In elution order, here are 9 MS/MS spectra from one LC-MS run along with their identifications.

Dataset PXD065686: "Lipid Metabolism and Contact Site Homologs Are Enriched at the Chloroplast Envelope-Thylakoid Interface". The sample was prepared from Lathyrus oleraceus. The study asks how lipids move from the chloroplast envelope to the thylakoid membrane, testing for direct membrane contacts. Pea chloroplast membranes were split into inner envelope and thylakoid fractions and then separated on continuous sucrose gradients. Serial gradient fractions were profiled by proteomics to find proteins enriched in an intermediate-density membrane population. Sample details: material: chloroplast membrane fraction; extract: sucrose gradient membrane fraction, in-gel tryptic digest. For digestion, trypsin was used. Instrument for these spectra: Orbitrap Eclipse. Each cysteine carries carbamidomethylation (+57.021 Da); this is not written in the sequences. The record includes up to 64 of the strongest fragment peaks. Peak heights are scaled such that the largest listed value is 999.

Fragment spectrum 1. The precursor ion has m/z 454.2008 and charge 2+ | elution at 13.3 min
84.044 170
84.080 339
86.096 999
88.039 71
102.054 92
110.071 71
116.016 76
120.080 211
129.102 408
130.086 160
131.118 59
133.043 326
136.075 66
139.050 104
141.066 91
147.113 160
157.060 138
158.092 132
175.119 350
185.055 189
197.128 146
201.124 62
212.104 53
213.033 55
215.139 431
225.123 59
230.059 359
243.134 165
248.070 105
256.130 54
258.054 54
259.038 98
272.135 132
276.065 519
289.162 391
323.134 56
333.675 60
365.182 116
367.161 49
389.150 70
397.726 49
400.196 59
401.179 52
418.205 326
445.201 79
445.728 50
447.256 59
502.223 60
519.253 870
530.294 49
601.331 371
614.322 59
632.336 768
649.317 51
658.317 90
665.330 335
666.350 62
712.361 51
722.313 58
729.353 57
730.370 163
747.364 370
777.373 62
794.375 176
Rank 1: CDLTENR
How sure: 0.99
Modifications: only the fixed ones
Species: Pisum sativum
Peak annotations: 84.044 immonium E-H2O, 86.096 immonium L/I, 88.039 immonium D, 102.054 immonium E, 133.043 a(1), 158.092 y(1)-NH3, 175.119 y(1), 197.128 int LT-H2O, 215.139 int LT, 248.070 a(2), 258.054 b(2)-H2O, 272.135 y(2)-NH3, 276.065 b(2), 289.162 y(2), 365.182 y(6)-H2O(2+), 389.150 b(3), 400.196 y(3)-H2O, 401.179 y(3)-NH3, 418.205 y(3), 502.223 y(4)-NH3, 519.253 y(4), 614.322 y(5)-H2O, 632.336 y(5), 729.353 y(6)-H2O, 747.364 y(6)

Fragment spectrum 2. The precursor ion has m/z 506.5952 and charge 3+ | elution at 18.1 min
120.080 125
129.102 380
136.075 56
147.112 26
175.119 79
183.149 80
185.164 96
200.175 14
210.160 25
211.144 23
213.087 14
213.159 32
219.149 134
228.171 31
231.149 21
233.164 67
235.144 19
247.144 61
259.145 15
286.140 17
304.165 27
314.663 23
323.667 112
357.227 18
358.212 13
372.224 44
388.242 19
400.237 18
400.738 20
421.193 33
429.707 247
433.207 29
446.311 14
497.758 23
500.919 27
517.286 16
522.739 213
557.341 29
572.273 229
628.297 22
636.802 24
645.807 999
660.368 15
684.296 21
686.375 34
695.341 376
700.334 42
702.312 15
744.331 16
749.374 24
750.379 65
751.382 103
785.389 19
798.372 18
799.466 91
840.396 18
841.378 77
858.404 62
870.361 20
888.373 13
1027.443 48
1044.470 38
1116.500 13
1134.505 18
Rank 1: KVFVGEPDEEGRR
How sure: 0.99
Modifications: none
Species: Pisum sativum
Peak annotations: 120.080 immonium F, 175.119 y(1), 200.175 a(2), 210.160 b(2)-H2O, 211.144 b(2)-NH3, 213.087 int PD, 219.149 int VF-CO, 228.171 b(2), 247.144 int VF, 259.145 y(4)(2+), 286.140 int VGE, 304.165 int FVG, 314.663 y(5)-H2O(2+), 323.667 y(5)(2+), 357.227 b(3)-H2O, 358.212 b(3)-NH3, 388.242 y(3), 421.193 y(7)-NH3(2+), 429.707 y(7)(2+), 433.207 int FVGE, 500.919 p-NH3(3+), 517.286 y(4), 522.739 y(9)(2+), 572.273 y(10)(2+), 636.802 y(11)-H2O(2+), 645.807 y(11)(2+), 660.368 b(6), 684.296 int PDEEGR, 695.341 y(12)(2+), 744.331 y(6)-NH3, 840.396 y(7)-H2O, 841.378 y(7)-NH3, 858.404 y(7), 1027.443 y(9)-NH3, 1044.470 y(9)

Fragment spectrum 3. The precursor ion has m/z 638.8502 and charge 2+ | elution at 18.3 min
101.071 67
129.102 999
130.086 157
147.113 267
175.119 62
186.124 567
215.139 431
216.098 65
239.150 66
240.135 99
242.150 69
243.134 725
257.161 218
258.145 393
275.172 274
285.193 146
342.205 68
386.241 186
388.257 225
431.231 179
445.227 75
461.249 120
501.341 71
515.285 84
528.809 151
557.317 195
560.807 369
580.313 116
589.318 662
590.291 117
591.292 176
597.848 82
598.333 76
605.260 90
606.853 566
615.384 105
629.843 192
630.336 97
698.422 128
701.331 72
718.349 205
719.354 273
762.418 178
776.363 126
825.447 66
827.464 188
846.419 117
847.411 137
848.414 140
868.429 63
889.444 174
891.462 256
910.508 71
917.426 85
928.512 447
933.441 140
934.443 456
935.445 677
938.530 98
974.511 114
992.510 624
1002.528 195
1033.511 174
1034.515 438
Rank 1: VGKTEM(+15.99)NLLQK
How sure: 0.99
Modifications: oxidation on M6
Species: Pisum sativum
Peak annotations: 101.071 immonium Q, 129.102 a(2), 130.086 y(1)-NH3, 147.113 y(1), 186.124 int GK, 242.150 int LQ, 257.161 y(2)-H2O, 258.145 b(5)(2+), 275.172 y(2), 285.193 b(3), 386.241 b(4), 388.257 y(3), 445.227 b(8)(2+), 501.341 y(4), 515.285 b(5), 528.809 y(9)-CH4SO(2+), 557.317 y(10)-CH4SO(2+), 560.807 y(9)(2+), 580.313 y(10)-H2O(2+), 589.318 y(10)(2+), 606.853 p-CH4SO(2+), 615.384 y(5), 629.843 p-H2O(2+), 630.336 p-NH3(2+), 698.422 y(6)-CH4SO, 762.418 y(6), 776.363 b(7), 825.447 b(8)-CH4SO, 827.464 y(7)-CH4SO, 889.444 b(8), 891.462 y(7), 928.512 y(8)-CH4SO, 938.530 b(9)-CH4SO, 992.510 y(8), 1002.528 b(9)
Probable co-eluting peptide: LEVSQQEANTR, charge 2, m/z 637.82; its peaks: 175.119 y(1), 243.134 b(2), 342.205 b(3), 461.249 y(4), 590.291 y(5), 718.349 y(6), 933.441 y(8)

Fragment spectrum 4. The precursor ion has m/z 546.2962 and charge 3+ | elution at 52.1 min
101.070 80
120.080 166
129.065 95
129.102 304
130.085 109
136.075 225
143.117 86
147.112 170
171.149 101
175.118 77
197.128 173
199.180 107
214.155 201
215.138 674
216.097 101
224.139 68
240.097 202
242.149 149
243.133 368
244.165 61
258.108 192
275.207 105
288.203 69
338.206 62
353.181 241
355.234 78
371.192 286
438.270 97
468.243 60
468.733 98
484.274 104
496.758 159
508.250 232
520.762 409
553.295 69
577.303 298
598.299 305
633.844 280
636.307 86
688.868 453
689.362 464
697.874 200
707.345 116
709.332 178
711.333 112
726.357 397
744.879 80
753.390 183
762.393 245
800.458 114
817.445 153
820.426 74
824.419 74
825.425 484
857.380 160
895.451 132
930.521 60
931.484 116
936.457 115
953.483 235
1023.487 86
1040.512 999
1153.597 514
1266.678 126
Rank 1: IEQLLSQVQCYKK
How sure: 0.99
Modifications: only the fixed ones
Species: Pisum sativum
Peak annotations: 101.070 immonium Q, 129.102 y(1)-H2O, 130.085 y(1)-NH3, 136.075 immonium Y, 147.112 y(1), 214.155 int QL-CO, 215.138 a(2), 216.097 int SQ, 240.097 int EQ-H2O, 242.149 int QL, 243.133 b(2), 258.108 int EQ, 275.207 y(2), 353.181 b(3)-H2O, 355.234 int QLL, 371.192 b(3), 438.270 y(3), 468.733 y(7)-NH3(2+), 484.274 b(4), 520.762 y(8)(2+), 577.303 y(9)(2+), 598.299 y(4), 633.844 y(10)(2+), 688.868 y(11)-H2O(2+), 689.362 y(11)-NH3(2+), 697.874 y(11)(2+), 709.332 y(5)-NH3, 726.357 y(5), 753.390 y(12)-H2O(2+), 762.393 y(12)(2+), 825.425 y(6), 936.457 y(7)-NH3, 953.483 y(7), 1023.487 y(8)-NH3, 1040.512 y(8), 1153.597 y(9), 1266.678 y(10)

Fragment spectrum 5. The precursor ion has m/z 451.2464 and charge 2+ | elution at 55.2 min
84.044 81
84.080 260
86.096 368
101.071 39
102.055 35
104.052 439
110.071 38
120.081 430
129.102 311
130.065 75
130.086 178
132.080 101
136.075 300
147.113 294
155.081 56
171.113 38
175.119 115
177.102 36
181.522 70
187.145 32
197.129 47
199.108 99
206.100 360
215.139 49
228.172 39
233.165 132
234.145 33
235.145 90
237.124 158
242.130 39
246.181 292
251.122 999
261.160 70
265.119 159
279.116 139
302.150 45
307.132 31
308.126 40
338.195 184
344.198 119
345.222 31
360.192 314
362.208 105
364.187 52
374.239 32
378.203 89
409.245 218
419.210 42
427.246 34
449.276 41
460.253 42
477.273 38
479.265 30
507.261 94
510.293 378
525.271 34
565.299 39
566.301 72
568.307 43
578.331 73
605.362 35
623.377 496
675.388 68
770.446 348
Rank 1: MFITYVK
How sure: 0.99
Modifications: none
Peak annotations: 84.080 immonium K-NH3, 86.096 immonium L/I, 104.052 immonium M, 120.081 immonium F, 129.102 y(1)-H2O, 130.086 y(1)-NH3, 136.075 immonium Y, 147.113 y(1), 187.145 int IT-CO, 197.129 int IT-H2O, 215.139 int IT, 228.172 y(2)-H2O, 233.165 int FI-CO, 237.124 int TY-CO, 246.181 y(2), 251.122 a(2), 261.160 int FI, 265.119 int TY, 279.116 b(2), 344.198 int FIT-H2O, 360.192 int ITY-H2O, 362.208 int FIT, 364.187 int TYV, 378.203 int ITY, 409.245 y(3), 477.273 int ITYV, 510.293 y(4), 525.271 int FITY, 605.362 y(5)-H2O, 623.377 y(5), 770.446 y(6)

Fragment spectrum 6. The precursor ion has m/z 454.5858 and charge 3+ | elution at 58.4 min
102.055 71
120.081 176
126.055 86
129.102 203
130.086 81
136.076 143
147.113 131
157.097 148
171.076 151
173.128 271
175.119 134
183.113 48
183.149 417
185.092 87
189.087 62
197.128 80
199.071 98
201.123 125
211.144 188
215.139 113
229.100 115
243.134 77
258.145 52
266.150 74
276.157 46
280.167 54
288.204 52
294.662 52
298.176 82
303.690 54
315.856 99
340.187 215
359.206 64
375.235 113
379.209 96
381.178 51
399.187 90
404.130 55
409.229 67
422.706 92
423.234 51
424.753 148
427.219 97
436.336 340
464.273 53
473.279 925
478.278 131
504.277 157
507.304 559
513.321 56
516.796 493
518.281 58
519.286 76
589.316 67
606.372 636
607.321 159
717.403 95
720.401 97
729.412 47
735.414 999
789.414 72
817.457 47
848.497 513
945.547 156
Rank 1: ESLSPLEVGFRK
How sure: 0.99
Modifications: none
Species: Pisum sativum
Peak annotations: 102.055 a(1), 120.081 immonium F, 129.102 y(1)-H2O, 130.086 y(1)-NH3, 147.113 y(1), 157.097 int VG, 173.128 int SL-CO, 183.113 int SL-H2O, 183.149 int PL-CO, 185.092 int SP, 189.087 a(2), 199.071 b(2)-H2O, 201.123 int SL, 211.144 int PL, 215.139 int LE-CO, 243.134 int LE, 280.167 int LSP-H2O, 298.176 int LSP, 303.690 y(5)(2+), 340.187 int PLE, 359.206 y(6)-H2O(2+), 399.187 b(4)-H2O, 424.753 y(7)(2+), 427.219 int SPLE, 464.273 y(8)-H2O(2+), 473.279 y(8)(2+), 507.304 y(4), 516.796 y(9)(2+), 606.372 y(5), 717.403 y(6)-H2O, 735.414 y(6), 848.497 y(7), 945.547 y(8)

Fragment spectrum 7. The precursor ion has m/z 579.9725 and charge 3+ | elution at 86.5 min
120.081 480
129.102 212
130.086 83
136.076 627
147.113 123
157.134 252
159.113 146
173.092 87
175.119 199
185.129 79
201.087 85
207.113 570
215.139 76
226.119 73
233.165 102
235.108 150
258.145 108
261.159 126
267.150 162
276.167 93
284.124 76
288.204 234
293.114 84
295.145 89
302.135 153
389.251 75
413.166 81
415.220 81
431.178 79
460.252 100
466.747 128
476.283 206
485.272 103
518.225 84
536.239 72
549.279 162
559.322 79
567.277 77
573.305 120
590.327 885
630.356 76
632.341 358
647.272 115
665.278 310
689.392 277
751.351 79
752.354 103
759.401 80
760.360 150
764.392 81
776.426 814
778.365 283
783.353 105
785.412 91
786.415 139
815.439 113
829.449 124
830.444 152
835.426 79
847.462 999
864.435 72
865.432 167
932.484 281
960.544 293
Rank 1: AYETAEIIASVNSITR
How sure: 0.99
Modifications: none
Species: Pisum sativum
Peak annotations: 136.076 immonium Y, 157.134 int IA-CO, 173.092 int TA, 175.119 y(1), 185.129 int IA, 201.087 int AE, 207.113 a(2), 215.139 int IT, 235.108 b(2), 258.145 int ASV, 276.167 y(2), 284.124 int ETA-H2O, 293.114 int YE, 302.135 int ETA, 389.251 y(3), 415.220 int TAEI, 431.178 int ETAE, 476.283 y(4), 518.225 b(5)-H2O, 536.239 b(5), 573.305 y(5)-NH3, 590.327 y(5), 647.272 b(6)-H2O, 665.278 b(6), 689.392 y(6), 759.401 y(7)-NH3, 776.426 y(7), 778.365 b(7), 829.449 y(8)-H2O, 830.444 y(8)-NH3, 847.462 y(8), 960.544 y(9)

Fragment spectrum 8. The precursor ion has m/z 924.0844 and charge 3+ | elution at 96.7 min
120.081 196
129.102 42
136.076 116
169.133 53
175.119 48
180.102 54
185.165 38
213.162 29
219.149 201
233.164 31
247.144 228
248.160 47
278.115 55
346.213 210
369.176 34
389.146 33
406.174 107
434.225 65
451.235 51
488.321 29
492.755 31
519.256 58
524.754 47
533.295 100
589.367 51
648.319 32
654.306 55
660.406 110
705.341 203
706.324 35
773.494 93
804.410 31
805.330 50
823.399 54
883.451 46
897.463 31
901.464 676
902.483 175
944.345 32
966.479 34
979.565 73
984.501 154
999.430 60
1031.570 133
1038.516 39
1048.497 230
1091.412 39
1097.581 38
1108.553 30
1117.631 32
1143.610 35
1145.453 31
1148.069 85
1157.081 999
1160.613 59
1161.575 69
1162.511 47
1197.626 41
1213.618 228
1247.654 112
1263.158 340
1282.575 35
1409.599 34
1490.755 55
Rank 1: YNQLFDM(+15.99)AYADNFIM(+15.99)PVGDVGETK
How sure: 0.99
Modifications: oxidation on M7 and oxidation on M15
Species: Pisum sativum
Peak annotations: 120.081 immonium F, 129.102 y(1)-H2O, 136.076 immonium Y, 180.102 y(3)-H2O(2+), 248.160 y(2), 278.115 b(2), 369.176 int PVGD, 389.146 b(3)-NH3, 406.174 b(3), 434.225 y(4), 451.235 y(9)(2+), 492.755 y(10)-CH4SO(2+), 519.256 b(4), 524.754 y(10)(2+), 533.295 y(5), 648.319 y(6), 705.341 y(7), 804.410 y(8), 883.451 y(9)-H2O, 901.464 y(9), 984.501 y(10)-CH4SO, 999.430 b(8), 1048.497 y(10), 1097.581 y(11)-CH4SO, 1145.453 b(9)-NH3, 1161.575 y(11)

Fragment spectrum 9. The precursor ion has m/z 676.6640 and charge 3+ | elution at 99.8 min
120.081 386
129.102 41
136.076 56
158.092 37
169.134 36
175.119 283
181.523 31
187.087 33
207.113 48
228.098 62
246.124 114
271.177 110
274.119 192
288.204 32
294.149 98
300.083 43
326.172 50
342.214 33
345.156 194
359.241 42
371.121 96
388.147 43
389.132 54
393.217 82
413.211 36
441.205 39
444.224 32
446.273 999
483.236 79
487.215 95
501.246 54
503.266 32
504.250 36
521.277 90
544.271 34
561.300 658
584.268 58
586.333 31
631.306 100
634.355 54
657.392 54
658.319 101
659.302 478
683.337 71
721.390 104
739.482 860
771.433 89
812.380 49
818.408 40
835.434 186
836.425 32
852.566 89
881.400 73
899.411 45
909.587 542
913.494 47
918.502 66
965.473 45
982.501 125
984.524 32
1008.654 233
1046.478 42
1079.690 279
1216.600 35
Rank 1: VSANDPVESFFNSIQVM(+15.99)K
How sure: 0.99
Modifications: oxidation on M17
Species: Pisum sativum
Peak annotations: 120.081 immonium F, 129.102 y(1)-H2O, 294.149 y(2), 326.172 int PVE, 388.147 int SAND, 393.217 y(3), 487.215 b(5), 503.266 y(4)-H2O, 504.250 y(4)-NH3, 521.277 y(4), 584.268 b(6), 634.355 y(5), 657.392 y(6)-CH4SO, 683.337 b(7), 721.390 y(6), 771.433 y(7)-CH4SO, 812.380 b(8), 818.408 y(7)-NH3, 835.434 y(7), 881.400 b(9)-H2O, 899.411 b(9), 918.502 y(8)-CH4SO, 965.473 y(8)-NH3, 982.501 y(8), 1046.478 b(10), 1216.600 y(10)
Probable co-eluting peptide: SWAVGIPIGIAIR, charge 2, m/z 676.91; its peaks: 175.119 y(1), 274.119 b(2), 288.204 y(2), 345.156 b(3), 359.241 y(3), 444.224 b(4), 501.246 b(5), 739.482 y(7), 852.566 y(8), 909.587 y(9), 1008.654 y(10), 1079.690 y(11)